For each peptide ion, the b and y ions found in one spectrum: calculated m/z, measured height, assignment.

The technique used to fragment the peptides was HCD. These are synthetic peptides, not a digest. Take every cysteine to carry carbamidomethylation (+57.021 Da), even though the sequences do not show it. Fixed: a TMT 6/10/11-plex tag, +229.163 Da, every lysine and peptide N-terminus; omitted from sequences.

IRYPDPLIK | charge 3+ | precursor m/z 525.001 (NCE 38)
250.1813	50 (b(2)^2)
331.7130	20 (b(3)^2)
350.2520	10 (y(4)^2)
376.2757	110 (y(1))
380.2394	20 (b(4)^2)
437.7528	1000 (b(5)^2)
486.2792	20 (b(6)^2)
489.3598	90 (y(2))
542.8213	20 (b(7)^2)
602.4438	20 (y(3))
699.4966	270 (y(4))
874.4984	20 (b(5))

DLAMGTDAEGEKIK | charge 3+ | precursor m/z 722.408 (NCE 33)
345.1971	1000 (b(1))
376.2757	727 (y(1))
423.8125	182 (y(3)^2)
458.2812	386 (b(2))
488.3338	45 (y(4)^2)
489.3598	250 (y(2))
516.8445	295 (y(5)^2)
529.3184	500 (b(3))
581.3658	68 (y(6)^2)
616.8843	455 (y(7)^2)
660.3588	227 (b(4))
674.3978	45 (y(8)^2)
717.3802	205 (b(5))
753.4324	91 (y(10)^2)
818.4280	45 (b(6))
818.9526	91 (y(11)^2)
838.9319	91 (b(12)^2)
846.6177	45 (y(3))
854.4712	68 (y(12)^2)
895.4739	45 (b(13)^2)
911.0132	45 (y(13)^2)
933.4549	250 (b(7))
1032.6818	68 (y(5))
1133.5345	45 (b(9))

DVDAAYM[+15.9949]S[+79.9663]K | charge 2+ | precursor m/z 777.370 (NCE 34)
345.1971	510 (b(1))
376.2757	390 (y(1))
444.2656	180 (b(2))
559.2925	1000 (b(3))
630.3297	300 (b(4))
701.3668	500 (b(5))
864.4301	310 (b(6))
995.4470	40 (y(6))